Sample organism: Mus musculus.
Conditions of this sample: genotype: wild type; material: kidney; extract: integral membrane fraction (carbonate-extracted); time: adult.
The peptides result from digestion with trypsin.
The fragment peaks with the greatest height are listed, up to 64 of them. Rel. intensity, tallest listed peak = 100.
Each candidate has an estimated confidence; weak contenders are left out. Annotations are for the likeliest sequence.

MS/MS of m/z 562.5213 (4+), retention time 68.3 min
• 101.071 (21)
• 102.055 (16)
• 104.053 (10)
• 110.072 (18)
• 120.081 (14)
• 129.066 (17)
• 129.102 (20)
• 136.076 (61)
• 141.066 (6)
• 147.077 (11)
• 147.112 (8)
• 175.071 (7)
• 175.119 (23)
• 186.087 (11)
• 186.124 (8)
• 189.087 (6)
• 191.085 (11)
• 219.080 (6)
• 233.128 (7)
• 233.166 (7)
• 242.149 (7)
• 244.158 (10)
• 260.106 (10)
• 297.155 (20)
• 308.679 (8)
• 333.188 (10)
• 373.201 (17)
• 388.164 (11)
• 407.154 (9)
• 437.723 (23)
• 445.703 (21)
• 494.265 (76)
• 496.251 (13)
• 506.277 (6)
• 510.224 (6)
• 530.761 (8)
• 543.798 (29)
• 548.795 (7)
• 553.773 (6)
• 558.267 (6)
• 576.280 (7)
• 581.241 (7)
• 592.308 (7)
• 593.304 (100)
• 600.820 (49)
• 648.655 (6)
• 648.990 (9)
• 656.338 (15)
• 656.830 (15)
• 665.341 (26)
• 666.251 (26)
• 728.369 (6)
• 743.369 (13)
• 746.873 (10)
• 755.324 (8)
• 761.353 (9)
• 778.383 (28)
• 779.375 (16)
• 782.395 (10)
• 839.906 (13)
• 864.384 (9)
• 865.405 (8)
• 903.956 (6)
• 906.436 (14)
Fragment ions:
  175.119 y1
  244.158 y4^2
  308.679 y5^2
  373.201 y6^2
  437.723 y7^2
  494.265 y8^2
  543.798 y9^2
  600.820 y10^2
  665.341 y11^2
  746.873 y12^2
  782.395 y13^2
  839.906 y14^2
  903.956 y15^2
  648.655 y16^3
  175.071 b2
  755.324 b7
  581.241 b10^2
  728.369 y6-NH3
  592.308 y10-NH3^2
  656.338 y11-H2O^2
  656.830 y11-NH3^2
  147.077 a2
  558.267 precursor-NH3^4
  407.154 internal-YEN
  102.055 E immonium
  110.072 H immonium
  136.076 Y immonium
  648.990 y16^3 iso1
Suggested sequence: SSEHKN[+0.9840]AYENVLEEEGRVR
Confidence: very high, 98%
Other candidates: n/a
Calculated mass: 2246.0564 Da; Share of listed intensity explained: 50%; Bonds covered: 15 of 18; Protein: PDZK1-interacting protein 1 (Pdzk1ip1, Q9CQH0); Species: Mus musculus; Order not shown by the fragments: G16-V18